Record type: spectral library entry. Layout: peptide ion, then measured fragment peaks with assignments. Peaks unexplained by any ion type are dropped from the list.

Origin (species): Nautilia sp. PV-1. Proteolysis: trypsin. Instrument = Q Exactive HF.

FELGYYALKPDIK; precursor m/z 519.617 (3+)
102.06	3.3 Imm-E
120.08	100.0 Imm-F
129.10	25.2 y1-H2O
130.09	6.0 y1-NH3
136.08	40.1 Imm-Y
147.11	18.6 y1
213.09	2.9 internal-PD
235.11	3.3 internal-YA
242.19	7.3 y2-H2O
249.12	49.9 a2
260.20	27.8 y2
277.12	22.8 b2
299.14	3.7 internal-YY-CO
326.17	3.7 internal-PDI
327.13	2.8 internal-YY
334.18	4.5 internal-LGY
341.18	2.9 internal-KPD
348.19	2.4 internal-YAL
384.15	5.4 internal-GYY
454.26	5.0 y4-H2O
455.19	7.8 internal-GYYA
472.28	24.3 y4
474.28	5.1 y8(2+)
555.81	2.6 y9(2+)
584.32	6.8 y10(2+)
600.37	7.4 y5
640.86	4.2 y11(2+)
713.45	7.4 y6
784.49	13.6 y7
947.56	11.0 y8
1167.64	4.6 y10
Confidence in the match: almost certain

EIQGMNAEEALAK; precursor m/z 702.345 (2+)
101.07	36.6 Imm-Q
104.05	3.8 Imm-M
129.10	9.7 y1-H2O
130.09	7.1 y1-NH3
147.11	18.7 y1
158.09	3.3 internal-QG-CO
186.09	13.4 internal-QG
200.14	3.2 y2-H2O
215.14	89.9 a2
218.15	38.1 y2
225.12	31.0 b2-H2O
242.15	12.6 internal-IQ
243.13	10.9 b2
246.09	2.9 internal-MN
317.13	4.2 internal-QGM
330.13	4.4 internal-AEE
331.23	18.2 y3
353.18	39.0 b3-H2O
371.19	3.8 b3
401.17	2.7 internal-AEEA
402.27	22.8 y4
410.20	52.4 b4-H2O
428.21	3.2 b4
444.17	4.1 internal-NAEE
531.31	27.1 y5
572.28	57.6 y11-H2O(2+)
581.28	2.9 y11(2+)
660.35	29.2 y6
726.32	2.6 b7-H2O
731.39	34.4 y7
828.41	12.7 y8-NH3
845.43	65.2 y8
976.47	20.4 y9
1016.47	3.6 y10-NH3
1033.50	100.0 y10
1143.55	3.3 y11-H2O
1144.53	23.9 y11-NH3
1161.56	19.2 y11
Confidence in the match: almost certain

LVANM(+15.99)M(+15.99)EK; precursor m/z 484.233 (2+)
129.10	3.7 y1-H2O
143.12	1.6 internal-VA-CO
147.11	2.1 y1
171.11	1.6 internal-VA
185.16	100.0 a2
213.16	27.8 b2
276.15	1.9 y2
333.12	2.3 internal-ANM(+15.99)
359.19	1.9 y3-CH4SO
423.19	7.6 y3
506.23	5.9 y4-CH4SO
570.23	7.0 y4
620.27	9.9 y5-CH4SO
684.27	8.8 y5
691.31	72.7 y6-CH4SO
737.29	1.9 y6-H2O
755.30	43.2 y6
790.38	10.0 y7-CH4SO
854.38	7.7 y7
Confidence in the match: almost certain